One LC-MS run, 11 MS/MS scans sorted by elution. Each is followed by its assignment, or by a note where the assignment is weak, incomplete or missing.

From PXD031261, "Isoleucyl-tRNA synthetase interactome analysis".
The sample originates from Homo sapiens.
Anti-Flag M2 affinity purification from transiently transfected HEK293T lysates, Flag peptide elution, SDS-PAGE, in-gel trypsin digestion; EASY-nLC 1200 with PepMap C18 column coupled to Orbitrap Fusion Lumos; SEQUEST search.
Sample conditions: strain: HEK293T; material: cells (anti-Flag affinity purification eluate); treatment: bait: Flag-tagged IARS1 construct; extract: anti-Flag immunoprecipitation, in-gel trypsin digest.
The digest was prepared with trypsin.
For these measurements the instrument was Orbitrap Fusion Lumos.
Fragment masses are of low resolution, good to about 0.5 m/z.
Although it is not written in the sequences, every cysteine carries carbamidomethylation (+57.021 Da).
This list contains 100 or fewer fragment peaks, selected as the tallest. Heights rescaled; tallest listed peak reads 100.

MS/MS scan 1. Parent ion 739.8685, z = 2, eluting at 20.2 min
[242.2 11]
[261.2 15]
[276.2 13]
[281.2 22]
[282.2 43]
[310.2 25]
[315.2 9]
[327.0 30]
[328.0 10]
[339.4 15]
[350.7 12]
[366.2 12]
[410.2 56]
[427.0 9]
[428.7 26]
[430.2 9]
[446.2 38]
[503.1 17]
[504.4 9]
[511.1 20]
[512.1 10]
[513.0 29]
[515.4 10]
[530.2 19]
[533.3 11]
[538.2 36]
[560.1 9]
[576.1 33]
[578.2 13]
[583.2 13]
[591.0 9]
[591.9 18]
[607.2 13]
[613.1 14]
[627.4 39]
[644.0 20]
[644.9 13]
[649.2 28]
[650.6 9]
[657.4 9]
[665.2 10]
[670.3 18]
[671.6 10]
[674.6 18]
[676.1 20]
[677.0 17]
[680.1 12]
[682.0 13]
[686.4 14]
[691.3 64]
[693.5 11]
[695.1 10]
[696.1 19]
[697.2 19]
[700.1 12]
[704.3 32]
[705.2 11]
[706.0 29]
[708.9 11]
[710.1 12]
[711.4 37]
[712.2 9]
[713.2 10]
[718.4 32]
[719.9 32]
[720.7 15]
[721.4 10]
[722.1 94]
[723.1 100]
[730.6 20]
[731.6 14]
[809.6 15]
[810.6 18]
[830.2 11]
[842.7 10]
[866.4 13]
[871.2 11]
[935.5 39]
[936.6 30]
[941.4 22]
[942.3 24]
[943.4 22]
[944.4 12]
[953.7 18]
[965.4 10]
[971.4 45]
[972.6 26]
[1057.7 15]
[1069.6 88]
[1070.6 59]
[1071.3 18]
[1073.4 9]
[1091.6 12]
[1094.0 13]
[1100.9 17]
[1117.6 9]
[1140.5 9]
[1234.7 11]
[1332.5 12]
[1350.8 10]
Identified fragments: [(446.2, "y(4)"), (613.1, "y(5) +S[Phospho]"), (1069.6, "y(9)"), (704.3, "y(12)++ +PLK"), (282.2, "b(3) +APL"), (410.2, "b(4) +K"), (670.3, "b(6) +PY"), (866.4, "b(8) +PV"), (1332.5, "b(12)"), (711.4, "y(7)-H3PO4"), (971.4, "y(9)-H3PO4"), (935.5, "b(9)-H3PO4"), (1234.7, "b(12)-H3PO4"), (691.3, "precursor-H3PO4++"), (936.6, "b(9)-H3PO4 13C"), (1070.6, "y(9) 13C")]
Candidate: APLKPYPVS[Phospho]PSDK
Reliability: 0.90
Close rivals: APLKPYPVSPS[Phospho]DK, probability 0.05
Positional isomers that this scan does not fully resolve.
Monoisotopic mass: 1477.7218 Da
Intensity explained: 28%
Bonds covered: 7 of 12

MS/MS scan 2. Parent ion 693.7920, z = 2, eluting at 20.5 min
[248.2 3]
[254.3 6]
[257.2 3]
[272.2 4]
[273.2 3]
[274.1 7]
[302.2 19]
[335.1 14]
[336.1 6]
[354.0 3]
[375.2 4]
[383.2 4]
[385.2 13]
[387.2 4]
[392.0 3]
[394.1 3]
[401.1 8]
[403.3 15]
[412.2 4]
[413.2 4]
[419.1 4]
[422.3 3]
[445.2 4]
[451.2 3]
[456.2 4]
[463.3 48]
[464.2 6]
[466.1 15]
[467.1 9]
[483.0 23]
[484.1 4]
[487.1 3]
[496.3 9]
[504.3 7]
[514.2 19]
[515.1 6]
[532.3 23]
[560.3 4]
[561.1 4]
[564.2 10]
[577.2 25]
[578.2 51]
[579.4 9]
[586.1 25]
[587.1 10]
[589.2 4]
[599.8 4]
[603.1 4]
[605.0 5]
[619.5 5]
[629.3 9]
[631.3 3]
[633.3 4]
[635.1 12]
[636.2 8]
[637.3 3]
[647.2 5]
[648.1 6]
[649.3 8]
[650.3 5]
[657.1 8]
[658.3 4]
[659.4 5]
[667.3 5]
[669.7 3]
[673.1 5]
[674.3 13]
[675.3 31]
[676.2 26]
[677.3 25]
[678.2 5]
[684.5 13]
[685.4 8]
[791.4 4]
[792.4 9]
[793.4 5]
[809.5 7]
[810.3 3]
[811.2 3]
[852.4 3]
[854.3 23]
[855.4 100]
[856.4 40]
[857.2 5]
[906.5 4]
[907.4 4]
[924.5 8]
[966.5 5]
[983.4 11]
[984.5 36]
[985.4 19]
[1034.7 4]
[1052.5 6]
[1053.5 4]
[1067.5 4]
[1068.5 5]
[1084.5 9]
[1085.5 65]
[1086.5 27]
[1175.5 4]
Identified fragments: [(335.1, "y(2) +CR"), (463.3, "y(3) +Q"), (578.2, "y(4) +N[Deamidated]"), (855.4, "y(6) +YN"), (984.5, "y(7) +E"), (1085.5, "y(8) +T"), (302.2, "b(3) +MGI"), (403.3, "b(4) +T"), (532.3, "b(5) +E"), (809.5, "b(7) +YN"), (924.5, "b(8) +N[Deamidated]"), (1052.5, "b(9) +Q"), (445.2, "y(3)-H2O"), (560.3, "y(4)-H2O"), (674.3, "y(5)-H2O"), (966.5, "y(7)-H2O"), (1067.5, "y(8)-H2O"), (1068.5, "y(8)-NH3"), (385.2, "b(4)-H2O"), (514.2, "b(5)-H2O"), (791.4, "b(7)-H2O"), (792.4, "b(7)-NH3"), (906.5, "b(8)-H2O"), (907.4, "b(8)-NH3"), (274.1, "a(3)"), (375.2, "a(4)"), (504.3, "a(5)"), (667.3, "a(6)"), (464.2, "y(3) 13C"), (515.1, "b(5)-H2O 13C"), (793.4, "b(7)-NH3 13C"), (810.3, "b(7) 13C"), (856.4, "y(6) 13C"), (985.4, "y(7) 13C"), (1053.5, "b(9) 13C"), (1086.5, "y(8) 13C")]
Candidate: MGITEYNN[Deamidated]QCR
Reliability: 0.85
Close rivals: MGITEYN[Deamidated]NQCR, probability 0.10
Positional isomers that this scan does not fully resolve.
Monoisotopic mass: 1385.5704 Da
Intensity explained: 55%
Bonds covered: 6 of 10

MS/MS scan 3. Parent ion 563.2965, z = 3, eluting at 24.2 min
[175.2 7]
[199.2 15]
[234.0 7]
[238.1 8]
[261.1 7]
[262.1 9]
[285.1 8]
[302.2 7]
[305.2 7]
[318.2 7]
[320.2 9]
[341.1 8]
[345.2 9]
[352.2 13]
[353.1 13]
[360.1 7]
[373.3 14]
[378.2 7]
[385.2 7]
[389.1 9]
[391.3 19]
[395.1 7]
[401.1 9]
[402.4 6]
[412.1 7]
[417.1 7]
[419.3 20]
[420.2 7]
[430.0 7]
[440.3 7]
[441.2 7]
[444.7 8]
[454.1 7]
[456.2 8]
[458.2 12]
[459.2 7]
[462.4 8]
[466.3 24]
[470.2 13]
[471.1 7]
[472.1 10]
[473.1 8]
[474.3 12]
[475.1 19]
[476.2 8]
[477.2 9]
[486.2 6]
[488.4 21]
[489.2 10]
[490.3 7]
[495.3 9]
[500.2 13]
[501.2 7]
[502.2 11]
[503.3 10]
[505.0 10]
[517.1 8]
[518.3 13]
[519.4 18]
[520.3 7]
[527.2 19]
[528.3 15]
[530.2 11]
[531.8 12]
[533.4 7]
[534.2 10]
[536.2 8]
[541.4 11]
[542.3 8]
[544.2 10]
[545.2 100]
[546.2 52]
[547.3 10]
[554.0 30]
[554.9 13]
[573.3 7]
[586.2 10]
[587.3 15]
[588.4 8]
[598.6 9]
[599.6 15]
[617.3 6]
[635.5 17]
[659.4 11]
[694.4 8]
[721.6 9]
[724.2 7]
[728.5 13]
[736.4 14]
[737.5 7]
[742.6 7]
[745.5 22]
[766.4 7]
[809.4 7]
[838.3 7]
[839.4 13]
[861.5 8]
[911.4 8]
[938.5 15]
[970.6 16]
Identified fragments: [(373.3, "y(3) +LLK"), (488.4, "y(4) +N[Deamidated]"), (736.4, "y(6) +TM[Oxidation]"), (970.6, "y(8) +PH"), (536.2, "y(9)++ +T"), (745.5, "y(13)++"), (199.2, "b(2) +TP"), (419.3, "b(4) +GY"), (518.3, "b(5) +V"), (391.3, "a(4) or y(10)+++"), (635.5, "y(5) or y(11)++"), (420.2, "b(4) 13C"), (737.5, "y(6) 13C")]
Candidate: TPGYVVTPHTM[Oxidation]N[Deamidated]LLK
Reliability: 0.95
Close rivals: none found
Monoisotopic mass: 1686.8651 Da
Intensity explained: 17%
Bonds covered: 8 of 14

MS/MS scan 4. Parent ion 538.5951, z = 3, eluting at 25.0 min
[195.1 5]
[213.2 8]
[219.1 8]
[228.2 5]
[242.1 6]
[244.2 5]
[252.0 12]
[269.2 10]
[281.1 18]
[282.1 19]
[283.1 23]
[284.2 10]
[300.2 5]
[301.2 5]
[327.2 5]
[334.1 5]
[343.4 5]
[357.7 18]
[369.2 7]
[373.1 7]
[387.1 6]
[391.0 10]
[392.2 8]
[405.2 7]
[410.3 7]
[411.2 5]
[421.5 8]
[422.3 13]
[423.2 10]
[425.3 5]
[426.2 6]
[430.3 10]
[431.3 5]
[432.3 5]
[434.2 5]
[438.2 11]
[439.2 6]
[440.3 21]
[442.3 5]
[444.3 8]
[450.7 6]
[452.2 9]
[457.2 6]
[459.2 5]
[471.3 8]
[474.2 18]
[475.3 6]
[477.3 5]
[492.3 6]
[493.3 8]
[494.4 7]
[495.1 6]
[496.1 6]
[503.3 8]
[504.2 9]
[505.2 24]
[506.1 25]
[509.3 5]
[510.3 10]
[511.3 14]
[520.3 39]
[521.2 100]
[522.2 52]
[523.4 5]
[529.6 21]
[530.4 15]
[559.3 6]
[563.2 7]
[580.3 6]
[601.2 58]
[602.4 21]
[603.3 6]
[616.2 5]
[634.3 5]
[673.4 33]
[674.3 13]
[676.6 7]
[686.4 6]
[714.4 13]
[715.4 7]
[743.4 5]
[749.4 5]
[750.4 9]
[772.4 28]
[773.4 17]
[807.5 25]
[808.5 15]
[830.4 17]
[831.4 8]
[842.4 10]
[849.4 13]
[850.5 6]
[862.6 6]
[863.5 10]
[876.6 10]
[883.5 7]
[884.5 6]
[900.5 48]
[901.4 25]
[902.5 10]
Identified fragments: [(430.3, "y(3) +PWK"), (559.3, "y(4) +E"), (673.4, "y(5) +N"), (772.4, "y(6) +V"), (900.5, "y(7) +Q"), (450.7, "y(7)++"), (195.1, "b(2) +HG"), (438.2, "b(4) +N[Deamidated]Q"), (601.2, "b(5) +Y"), (714.4, "b(6) +I"), (357.7, "b(6)++"), (842.4, "b(7) +Q"), (471.3, "b(8)++ +V"), (282.1, "a(3)"), (602.4, "b(5) 13C"), (674.3, "y(5) 13C"), (715.4, "b(6) 13C"), (773.4, "y(6) 13C"), (901.4, "y(7) 13C")]
Candidate: HGN[Deamidated]QYIQVNEPWK
Reliability: 0.70
Close rivals: HGNQ[Deamidated]YIQVNEPWK, probability 0.25
Positional isomers that this scan does not fully resolve.

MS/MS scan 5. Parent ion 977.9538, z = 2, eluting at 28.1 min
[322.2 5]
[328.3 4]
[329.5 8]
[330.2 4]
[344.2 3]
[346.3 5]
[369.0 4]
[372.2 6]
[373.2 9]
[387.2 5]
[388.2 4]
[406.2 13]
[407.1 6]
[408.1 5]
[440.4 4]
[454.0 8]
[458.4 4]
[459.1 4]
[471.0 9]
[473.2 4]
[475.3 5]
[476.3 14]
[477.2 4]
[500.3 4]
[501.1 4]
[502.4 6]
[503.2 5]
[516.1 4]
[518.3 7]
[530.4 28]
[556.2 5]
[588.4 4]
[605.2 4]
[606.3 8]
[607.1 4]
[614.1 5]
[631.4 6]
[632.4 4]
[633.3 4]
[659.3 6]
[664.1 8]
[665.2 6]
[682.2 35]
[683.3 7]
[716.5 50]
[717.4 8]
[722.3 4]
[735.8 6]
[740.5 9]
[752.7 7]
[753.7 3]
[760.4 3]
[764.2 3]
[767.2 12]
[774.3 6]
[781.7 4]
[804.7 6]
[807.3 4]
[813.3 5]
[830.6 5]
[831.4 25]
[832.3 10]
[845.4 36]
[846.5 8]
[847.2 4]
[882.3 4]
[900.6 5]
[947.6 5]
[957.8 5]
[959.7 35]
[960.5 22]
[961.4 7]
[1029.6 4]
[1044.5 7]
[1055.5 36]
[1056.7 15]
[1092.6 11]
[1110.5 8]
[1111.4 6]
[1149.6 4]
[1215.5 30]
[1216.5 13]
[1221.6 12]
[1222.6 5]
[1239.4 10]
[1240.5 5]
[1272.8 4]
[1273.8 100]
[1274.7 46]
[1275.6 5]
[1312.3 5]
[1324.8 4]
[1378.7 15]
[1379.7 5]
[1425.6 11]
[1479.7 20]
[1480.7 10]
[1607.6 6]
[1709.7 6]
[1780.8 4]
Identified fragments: [(473.2, "y(4)"), (530.4, "y(5) +G"), (659.3, "y(6) +E"), (716.5, "y(7) +G"), (845.4, "y(8) +E"), (1055.5, "y(10) +PI"), (1215.5, "y(11) +C"), (1378.7, "y(12) +M[Dioxidation]"), (1479.7, "y(13) +T"), (1607.6, "y(14) +Q"), (476.3, "b(4)"), (900.6, "b(7) +TM[Dioxidation]C"), (1110.5, "b(9) +PI"), (1239.4, "b(10) +E"), (1425.6, "b(12) +GE"), (1709.7, "b(15) +GNI"), (1780.8, "b(16) +A"), (471.0, "y(9)-H2O++"), (458.4, "b(4)-H2O"), (459.1, "b(4)-NH3"), (722.3, "b(6)-H2O"), (882.3, "b(7)-H2O"), (1092.6, "b(9)-H2O"), (1221.6, "b(10)-H2O"), (740.5, "y(13)++ or b(6)"), (477.2, "b(4) 13C"), (717.4, "y(7) 13C"), (846.5, "y(8) 13C"), (1056.7, "y(10) 13C"), (1111.4, "b(9) 13C"), (1216.5, "y(11) 13C"), (1240.5, "b(10) 13C"), (1379.7, "y(12) 13C"), (1480.7, "y(13) 13C")]
Candidate: FSIQTM[Dioxidation]CPIEGEGNIAR
Reliability: 0.90
Close rivals: none found
Monoisotopic mass: 1953.8924 Da
Intensity explained: 42%
Bonds covered: 12 of 16

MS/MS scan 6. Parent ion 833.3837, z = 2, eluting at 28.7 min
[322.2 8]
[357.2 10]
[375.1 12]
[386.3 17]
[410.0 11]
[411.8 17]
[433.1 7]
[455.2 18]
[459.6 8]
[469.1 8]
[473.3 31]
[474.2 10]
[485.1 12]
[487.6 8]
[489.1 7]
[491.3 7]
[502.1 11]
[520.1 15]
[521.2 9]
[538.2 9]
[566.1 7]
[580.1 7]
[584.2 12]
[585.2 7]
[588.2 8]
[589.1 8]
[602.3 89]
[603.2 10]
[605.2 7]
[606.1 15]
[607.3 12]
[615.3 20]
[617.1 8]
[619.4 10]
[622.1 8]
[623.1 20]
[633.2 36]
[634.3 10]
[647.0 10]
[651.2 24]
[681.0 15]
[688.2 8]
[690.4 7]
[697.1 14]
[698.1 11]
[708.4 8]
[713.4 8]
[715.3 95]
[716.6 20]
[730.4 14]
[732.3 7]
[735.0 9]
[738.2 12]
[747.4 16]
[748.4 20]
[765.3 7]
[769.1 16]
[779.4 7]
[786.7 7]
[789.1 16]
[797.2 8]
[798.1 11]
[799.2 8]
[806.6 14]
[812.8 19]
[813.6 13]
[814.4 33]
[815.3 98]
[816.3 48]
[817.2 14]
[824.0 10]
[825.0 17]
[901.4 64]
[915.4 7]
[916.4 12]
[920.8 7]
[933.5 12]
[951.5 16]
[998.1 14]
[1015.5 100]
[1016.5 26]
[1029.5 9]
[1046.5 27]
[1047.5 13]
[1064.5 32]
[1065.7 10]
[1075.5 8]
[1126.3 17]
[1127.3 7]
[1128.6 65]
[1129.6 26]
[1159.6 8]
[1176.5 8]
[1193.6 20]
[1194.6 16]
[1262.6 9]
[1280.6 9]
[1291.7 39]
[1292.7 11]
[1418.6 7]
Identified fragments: [(386.3, "y(3) +HTE"), (473.3, "y(4) +S"), (602.3, "y(5) +E"), (715.3, "y(6) +I"), (814.4, "y(7) +V"), (901.4, "y(8) +S"), (1015.5, "y(9) +N"), (1128.6, "y(10) +L"), (1291.7, "y(11) +Y"), (375.1, "b(4)"), (538.2, "b(5) +Y"), (651.2, "b(6) +L"), (765.3, "b(7) +N"), (951.5, "b(9) +SV"), (1064.5, "b(10) +I"), (1193.6, "b(11) +E"), (1280.6, "b(12) +S"), (455.2, "y(4)-H2O"), (584.2, "y(5)-H2O"), (357.2, "b(4)-H2O"), (633.2, "b(6)-H2O"), (747.4, "b(7)-H2O"), (748.4, "b(7)-NH3"), (933.5, "b(9)-H2O"), (1046.5, "b(10)-H2O"), (1262.6, "b(12)-H2O"), (474.2, "y(4) 13C"), (603.2, "y(5) 13C"), (634.3, "b(6)-H2O 13C"), (1016.5, "y(9) 13C"), (1065.7, "b(10) 13C"), (1129.6, "y(10) 13C"), (1194.6, "b(11) 13C"), (1292.7, "y(11) 13C")]
Candidate: SEGTYLNSVIESHTE
Reliability: 0.99
Close rivals: none found
Monoisotopic mass: 1664.7530 Da
Intensity explained: 53%
Bonds covered: 9 of 14

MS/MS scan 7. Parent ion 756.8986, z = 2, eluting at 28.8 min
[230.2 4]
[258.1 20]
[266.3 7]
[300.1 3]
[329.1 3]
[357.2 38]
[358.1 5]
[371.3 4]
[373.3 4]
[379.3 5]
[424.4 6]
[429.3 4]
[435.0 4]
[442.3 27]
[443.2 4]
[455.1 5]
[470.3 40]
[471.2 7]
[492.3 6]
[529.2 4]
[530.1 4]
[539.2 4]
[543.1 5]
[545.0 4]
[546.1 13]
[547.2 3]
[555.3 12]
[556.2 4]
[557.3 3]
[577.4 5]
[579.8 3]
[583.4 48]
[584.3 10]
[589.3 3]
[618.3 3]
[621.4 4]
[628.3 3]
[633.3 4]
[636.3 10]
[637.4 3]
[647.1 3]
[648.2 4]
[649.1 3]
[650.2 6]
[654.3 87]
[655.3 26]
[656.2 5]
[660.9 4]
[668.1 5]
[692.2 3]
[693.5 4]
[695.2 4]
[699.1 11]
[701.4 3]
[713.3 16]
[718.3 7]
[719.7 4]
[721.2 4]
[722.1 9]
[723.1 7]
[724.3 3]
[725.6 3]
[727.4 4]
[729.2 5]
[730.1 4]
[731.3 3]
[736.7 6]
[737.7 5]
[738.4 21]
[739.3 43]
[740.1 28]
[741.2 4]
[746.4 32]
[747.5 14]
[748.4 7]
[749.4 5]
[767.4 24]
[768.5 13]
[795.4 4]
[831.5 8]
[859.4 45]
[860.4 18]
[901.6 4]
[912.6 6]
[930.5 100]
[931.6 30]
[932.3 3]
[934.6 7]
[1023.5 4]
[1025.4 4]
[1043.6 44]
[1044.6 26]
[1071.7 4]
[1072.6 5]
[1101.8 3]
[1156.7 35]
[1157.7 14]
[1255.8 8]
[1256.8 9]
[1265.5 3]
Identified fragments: [(442.3, "y(4)"), (557.3, "y(5) +D"), (654.3, "y(6) +P"), (767.4, "y(7) +I"), (930.5, "y(8) +Y"), (1043.6, "y(9) +I"), (1156.7, "y(10) +L"), (1255.8, "y(11) +V"), (258.1, "b(2) +PC"), (357.2, "b(3) +V"), (470.3, "b(4) +L"), (583.4, "b(5) +I"), (746.4, "b(6) +Y"), (859.4, "b(7) +I"), (1071.7, "b(9) +PD"), (636.3, "y(6)-H2O"), (329.1, "a(3)"), (555.3, "a(5)"), (358.1, "b(3) 13C"), (443.2, "y(4) 13C"), (471.2, "b(4) 13C"), (584.3, "b(5) 13C"), (655.3, "y(6) 13C"), (747.5, "b(6) 13C"), (768.5, "y(7) 13C"), (860.4, "b(7) 13C"), (931.6, "y(8) 13C"), (1044.6, "y(9) 13C"), (1157.7, "y(10) 13C")]
Candidate: PCVLIYIPDGHTK
Reliability: 0.99
Close rivals: none found
Monoisotopic mass: 1511.7806 Da
Intensity explained: 63%
Bonds covered: 8 of 12

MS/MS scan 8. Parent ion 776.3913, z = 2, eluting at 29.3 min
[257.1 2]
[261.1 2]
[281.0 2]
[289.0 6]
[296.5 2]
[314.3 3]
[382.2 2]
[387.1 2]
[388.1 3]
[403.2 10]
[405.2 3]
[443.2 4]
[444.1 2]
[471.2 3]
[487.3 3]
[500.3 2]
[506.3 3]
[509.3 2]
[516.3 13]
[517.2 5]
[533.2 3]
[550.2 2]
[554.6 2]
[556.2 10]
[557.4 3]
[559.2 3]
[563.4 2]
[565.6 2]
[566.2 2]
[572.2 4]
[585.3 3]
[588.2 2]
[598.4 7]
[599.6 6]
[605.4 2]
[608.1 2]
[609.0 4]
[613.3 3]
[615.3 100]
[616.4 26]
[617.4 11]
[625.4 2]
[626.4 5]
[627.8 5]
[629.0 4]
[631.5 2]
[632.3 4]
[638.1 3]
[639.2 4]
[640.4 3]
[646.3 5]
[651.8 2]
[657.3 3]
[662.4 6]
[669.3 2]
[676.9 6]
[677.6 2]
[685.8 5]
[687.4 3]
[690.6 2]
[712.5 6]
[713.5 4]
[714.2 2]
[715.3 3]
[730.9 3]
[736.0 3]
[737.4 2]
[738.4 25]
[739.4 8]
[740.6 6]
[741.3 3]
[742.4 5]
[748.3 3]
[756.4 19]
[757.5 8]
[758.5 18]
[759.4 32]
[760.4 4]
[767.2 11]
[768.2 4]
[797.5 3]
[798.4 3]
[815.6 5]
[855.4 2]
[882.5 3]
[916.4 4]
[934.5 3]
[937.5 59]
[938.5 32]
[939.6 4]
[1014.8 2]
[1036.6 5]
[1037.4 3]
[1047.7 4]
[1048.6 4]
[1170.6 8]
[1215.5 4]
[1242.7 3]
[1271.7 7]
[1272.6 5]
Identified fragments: [(382.2, "y(3) +TVY"), (739.4, "y(6) +DEI"), (937.5, "y(8) +PT"), (1036.6, "y(9) +V"), (403.2, "b(3) +KCN"), (516.3, "b(4) +L"), (615.3, "b(5) +V"), (712.5, "b(6) +P"), (1170.6, "b(10)"), (1271.7, "b(11) +T"), (598.4, "b(5)-NH3"), (261.1, "a(2)"), (767.2, "precursor-H2O++"), (517.2, "b(4) 13C"), (616.4, "b(5) 13C"), (938.5, "y(8) 13C"), (1037.4, "y(9) 13C"), (1272.6, "b(11) 13C")]
Candidate: KCNLVPTDEITVY
Reliability: 0.99
Close rivals: none found
Monoisotopic mass: 1550.7650 Da
Intensity explained: 46%
Bonds covered: 7 of 12

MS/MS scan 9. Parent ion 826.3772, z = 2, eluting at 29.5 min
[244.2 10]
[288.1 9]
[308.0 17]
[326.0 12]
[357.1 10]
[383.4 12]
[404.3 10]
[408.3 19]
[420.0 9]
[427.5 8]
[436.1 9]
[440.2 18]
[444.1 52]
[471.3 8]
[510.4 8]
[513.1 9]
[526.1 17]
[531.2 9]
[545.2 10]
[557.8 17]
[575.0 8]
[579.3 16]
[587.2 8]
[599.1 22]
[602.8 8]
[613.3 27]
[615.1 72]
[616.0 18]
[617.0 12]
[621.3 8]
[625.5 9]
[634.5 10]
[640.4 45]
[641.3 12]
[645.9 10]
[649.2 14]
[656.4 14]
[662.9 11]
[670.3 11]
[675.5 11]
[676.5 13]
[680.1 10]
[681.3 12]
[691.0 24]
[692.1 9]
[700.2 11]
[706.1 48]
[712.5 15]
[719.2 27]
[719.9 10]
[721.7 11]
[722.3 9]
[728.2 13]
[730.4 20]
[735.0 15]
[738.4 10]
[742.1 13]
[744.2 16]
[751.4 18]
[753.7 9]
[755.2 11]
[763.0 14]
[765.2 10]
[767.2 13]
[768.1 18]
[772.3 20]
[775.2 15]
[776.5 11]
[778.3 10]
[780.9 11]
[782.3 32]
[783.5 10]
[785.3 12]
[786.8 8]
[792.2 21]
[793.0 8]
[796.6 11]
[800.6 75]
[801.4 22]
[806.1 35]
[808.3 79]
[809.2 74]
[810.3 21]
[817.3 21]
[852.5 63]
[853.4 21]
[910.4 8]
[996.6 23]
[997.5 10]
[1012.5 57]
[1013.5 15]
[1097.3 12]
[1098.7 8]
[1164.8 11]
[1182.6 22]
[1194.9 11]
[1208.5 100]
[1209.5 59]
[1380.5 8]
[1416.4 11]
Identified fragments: [(326.0, "y(2) +CF"), (656.4, "y(6)"), (755.2, "y(7) +V"), (852.5, "y(8) +P"), (1012.5, "y(9) +C"), (1208.5, "y(11) +PV"), (244.2, "b(2) +KD"), (444.1, "b(4) +SL"), (640.4, "b(6) +PV"), (800.6, "b(7) +C"), (996.6, "b(9) +PV"), (1182.6, "b(11) +DA"), (427.5, "b(4)-NH3"), (817.3, "precursor-H2O++"), (641.3, "b(6) 13C"), (801.4, "b(7) 13C"), (853.4, "y(8) 13C"), (997.5, "b(9) 13C"), (1013.5, "y(9) 13C"), (1209.5, "y(11) 13C")]
Candidate: KDSLPVCPVDASGCF
Reliability: 0.99
Close rivals: none found
Monoisotopic mass: 1650.7382 Da
Intensity explained: 34%
Bonds covered: 8 of 14

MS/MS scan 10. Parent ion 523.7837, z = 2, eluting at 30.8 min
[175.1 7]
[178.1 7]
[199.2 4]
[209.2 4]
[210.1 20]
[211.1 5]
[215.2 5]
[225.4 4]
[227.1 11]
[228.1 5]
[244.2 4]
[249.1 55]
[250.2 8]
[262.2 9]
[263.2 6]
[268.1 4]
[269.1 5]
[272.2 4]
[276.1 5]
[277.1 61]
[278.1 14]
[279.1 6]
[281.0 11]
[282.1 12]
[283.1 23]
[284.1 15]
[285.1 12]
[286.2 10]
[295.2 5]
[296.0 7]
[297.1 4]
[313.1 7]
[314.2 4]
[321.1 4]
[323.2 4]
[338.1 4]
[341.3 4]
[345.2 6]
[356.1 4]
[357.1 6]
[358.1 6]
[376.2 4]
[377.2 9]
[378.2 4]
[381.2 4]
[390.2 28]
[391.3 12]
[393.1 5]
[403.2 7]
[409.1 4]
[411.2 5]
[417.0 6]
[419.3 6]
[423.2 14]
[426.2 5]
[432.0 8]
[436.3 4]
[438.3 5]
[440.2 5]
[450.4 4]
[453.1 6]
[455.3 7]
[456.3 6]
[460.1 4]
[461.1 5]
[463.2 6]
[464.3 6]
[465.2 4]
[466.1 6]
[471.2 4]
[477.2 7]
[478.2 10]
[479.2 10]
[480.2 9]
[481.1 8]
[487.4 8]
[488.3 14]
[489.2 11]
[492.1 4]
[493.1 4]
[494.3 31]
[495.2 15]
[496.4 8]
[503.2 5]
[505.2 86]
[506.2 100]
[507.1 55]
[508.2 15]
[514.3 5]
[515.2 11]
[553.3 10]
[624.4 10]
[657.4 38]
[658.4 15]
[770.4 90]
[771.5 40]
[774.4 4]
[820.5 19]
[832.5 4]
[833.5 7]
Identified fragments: [(175.1, "y(1) +R"), (276.1, "y(2) +T"), (423.2, "y(3) +F"), (494.3, "y(4) +A"), (657.4, "y(5) +Y"), (770.4, "y(6) +L"), (277.1, "b(2) +YL"), (390.2, "b(3) +L"), (553.3, "b(4) +Y"), (624.4, "b(5) +A"), (477.2, "y(4)-NH3"), (249.1, "a(2)"), (658.4, "y(5) 13C")]
Candidate: YLLYAFTR
Reliability: 0.90
Close rivals: none found
Monoisotopic mass: 1045.5597 Da
Intensity explained: 30%
Bonds covered: 6 of 7

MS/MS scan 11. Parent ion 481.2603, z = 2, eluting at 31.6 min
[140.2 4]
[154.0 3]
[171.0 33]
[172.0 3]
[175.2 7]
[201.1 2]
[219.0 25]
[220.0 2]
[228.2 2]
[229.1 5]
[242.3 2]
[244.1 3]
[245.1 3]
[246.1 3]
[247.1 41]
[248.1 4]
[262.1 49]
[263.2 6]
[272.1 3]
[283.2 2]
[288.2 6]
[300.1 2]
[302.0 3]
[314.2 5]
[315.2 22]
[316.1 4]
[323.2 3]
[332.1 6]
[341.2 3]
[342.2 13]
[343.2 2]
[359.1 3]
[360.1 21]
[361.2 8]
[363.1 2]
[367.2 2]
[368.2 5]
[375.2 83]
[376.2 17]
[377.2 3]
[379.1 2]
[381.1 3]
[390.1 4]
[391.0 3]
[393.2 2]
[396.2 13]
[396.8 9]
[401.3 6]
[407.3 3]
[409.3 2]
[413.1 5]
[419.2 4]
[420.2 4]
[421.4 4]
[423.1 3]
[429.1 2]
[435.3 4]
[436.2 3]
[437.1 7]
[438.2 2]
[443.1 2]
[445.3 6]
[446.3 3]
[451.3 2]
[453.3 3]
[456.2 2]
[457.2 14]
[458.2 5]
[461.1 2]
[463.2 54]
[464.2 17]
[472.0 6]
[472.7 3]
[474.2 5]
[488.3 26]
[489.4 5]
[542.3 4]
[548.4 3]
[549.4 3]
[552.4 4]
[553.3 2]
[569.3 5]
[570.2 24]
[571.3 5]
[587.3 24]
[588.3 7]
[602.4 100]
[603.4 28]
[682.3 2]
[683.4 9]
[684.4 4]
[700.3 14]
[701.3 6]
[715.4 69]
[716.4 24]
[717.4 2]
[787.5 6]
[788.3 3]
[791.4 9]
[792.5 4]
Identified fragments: [(175.2, "y(1) +R"), (262.1, "y(2) +S"), (375.2, "y(3) +I"), (488.3, "y(4) +I"), (602.4, "y(5) +N"), (715.4, "y(6) +I"), (247.1, "b(2) +N[Deamidated]M"), (360.1, "b(3) +I"), (474.2, "b(4) +N"), (587.3, "b(5) +I"), (700.3, "b(6) +I"), (787.5, "b(7) +S"), (229.1, "b(2)-H2O"), (342.2, "b(3)-H2O"), (456.2, "b(4)-H2O"), (457.2, "b(4)-NH3"), (569.3, "b(5)-H2O"), (570.2, "b(5)-NH3"), (683.4, "b(6)-NH3"), (219.0, "a(2)"), (376.2, "y(3) 13C"), (458.2, "b(4)-NH3 13C"), (489.4, "y(4) 13C"), (571.3, "b(5)-NH3 13C"), (588.3, "b(5) 13C"), (603.4, "y(5) 13C"), (684.4, "b(6)-NH3 13C"), (701.3, "b(6) 13C"), (716.4, "y(6) 13C"), (788.3, "b(7) 13C")]
Candidate: N[Deamidated]MINIISR
Reliability: 0.95
Close rivals: none found
Monoisotopic mass: 960.5063 Da
Intensity explained: 63%
Bonds covered: 6 of 7